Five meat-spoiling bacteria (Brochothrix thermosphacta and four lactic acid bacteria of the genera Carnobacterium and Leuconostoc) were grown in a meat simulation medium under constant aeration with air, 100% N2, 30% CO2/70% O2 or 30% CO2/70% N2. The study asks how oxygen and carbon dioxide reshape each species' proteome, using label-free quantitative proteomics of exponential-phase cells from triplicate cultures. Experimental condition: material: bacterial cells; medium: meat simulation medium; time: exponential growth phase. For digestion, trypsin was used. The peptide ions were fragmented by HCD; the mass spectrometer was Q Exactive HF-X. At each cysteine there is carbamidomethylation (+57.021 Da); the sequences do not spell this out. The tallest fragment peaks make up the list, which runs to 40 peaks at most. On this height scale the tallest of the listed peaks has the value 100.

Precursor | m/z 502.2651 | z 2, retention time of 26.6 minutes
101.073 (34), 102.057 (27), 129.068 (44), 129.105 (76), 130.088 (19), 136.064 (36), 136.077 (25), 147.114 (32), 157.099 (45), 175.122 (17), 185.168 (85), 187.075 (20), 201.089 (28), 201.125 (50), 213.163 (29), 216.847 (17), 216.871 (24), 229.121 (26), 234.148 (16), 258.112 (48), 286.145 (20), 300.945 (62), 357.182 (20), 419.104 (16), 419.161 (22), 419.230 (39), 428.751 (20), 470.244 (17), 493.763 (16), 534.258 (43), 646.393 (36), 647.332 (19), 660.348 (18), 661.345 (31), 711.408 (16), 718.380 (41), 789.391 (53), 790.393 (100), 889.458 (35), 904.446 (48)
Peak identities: imm. E = 102.06; a2 = 129.11; y1-NH3 = 130.09; y1 = 147.11; b2 = 157.10; y2 = 234.15; int(GEA) = 258.11; b3 = 286.15; b4 = 357.18; y5 = 419.23; y6 = 534.26; y8 = 718.38; y10 = 904.45
Match: VGEAIDGGASK
Estimated confidence: very high, 99%
Modified residues: none | Chemical formula: C41H70N12O17 | Calculated monoisotopic mass: 1002.4982 Da | Mass error: +17.4 ppm | Intensity explained: 35% | Bond coverage: 8 of 10 | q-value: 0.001 | Observed mass: 1002.516 Da | Termini: one end was not made by the enzyme | Order not shown by the fragments: G7-A9